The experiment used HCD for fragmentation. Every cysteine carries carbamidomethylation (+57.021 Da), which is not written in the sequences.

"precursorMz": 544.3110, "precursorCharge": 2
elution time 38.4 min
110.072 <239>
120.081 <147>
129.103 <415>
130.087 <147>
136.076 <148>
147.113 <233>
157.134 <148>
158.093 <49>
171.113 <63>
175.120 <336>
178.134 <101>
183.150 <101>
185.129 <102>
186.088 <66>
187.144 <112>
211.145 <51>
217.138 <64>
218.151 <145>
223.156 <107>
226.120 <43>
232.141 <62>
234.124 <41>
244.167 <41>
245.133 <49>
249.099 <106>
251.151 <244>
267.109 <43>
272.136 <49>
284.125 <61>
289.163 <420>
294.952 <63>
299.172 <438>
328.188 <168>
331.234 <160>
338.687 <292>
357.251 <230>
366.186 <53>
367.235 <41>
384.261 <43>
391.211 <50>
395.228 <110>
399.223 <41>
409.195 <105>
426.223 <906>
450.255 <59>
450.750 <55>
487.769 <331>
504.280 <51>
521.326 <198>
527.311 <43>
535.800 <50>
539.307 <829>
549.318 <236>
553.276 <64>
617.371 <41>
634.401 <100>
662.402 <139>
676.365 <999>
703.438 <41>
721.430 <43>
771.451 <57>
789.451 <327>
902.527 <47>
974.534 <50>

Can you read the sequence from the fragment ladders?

The neutral mass of the precursor (m/z 544.3110, 2+) is 1086.607 Da.

y ladder as read from the C-terminus, with water plus a proton (19.018) as the base:
y1 175.120: +156.102 = R
y2 232.141: +57.021 = G
y3 289.163: +57.022 = G
y4 426.223: +137.060 = H
y5 539.307: +113.084 = L/I
y6 676.365: +137.058 = H
y7 789.451: +113.086 = L/I
y9 974.534: +185.083 = possibly A + N, or G + Q (order not shown)
Remainder from the last y ion to MH+: 113.08 = L/I

b-ion ladder, read starting at the N-terminus, from a single proton (1.007):
b2 171.113: +170.106 = possibly A + V, or G + L/I (order not shown)
b3 299.172: +128.059 = Q
b5 549.318: +250.146 = possibly H + L/I (order not shown)
b6 662.402: +113.084 = L/I

Given the precursor mass, the b ion at 171.113 and the y ion at 974.534 break bonds that are 57.02 apart: G

The peptide that matches is LGQLHLHGGR, with a calculated mass of 1086.605 Da. The ladders do not distinguish L from I.

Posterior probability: 99%
Peak identities: Imm-H (110.072) | y1-NH3+ (158.093) | b2+ (171.113) | y1+ (175.120) | int. GQ (186.088) | int. LH-CO (223.156) | y2+ (232.141) | int. LH (251.151) | y3-NH3+ (272.136) | y3+ (289.163) | b3+ (299.172) | y6++ (338.687) | y7++ (395.228) | y4-NH3+ (409.195) | y4+ (426.223) | y8-NH3++ (450.750) | y9++ (487.769) | precursor-NH3++ (535.800) | y5+ (539.307) | b5+ (549.318) | a6+ (634.401) | b6+ (662.402) | y6+ (676.365) | y7+ (789.451) | y9+ (974.534)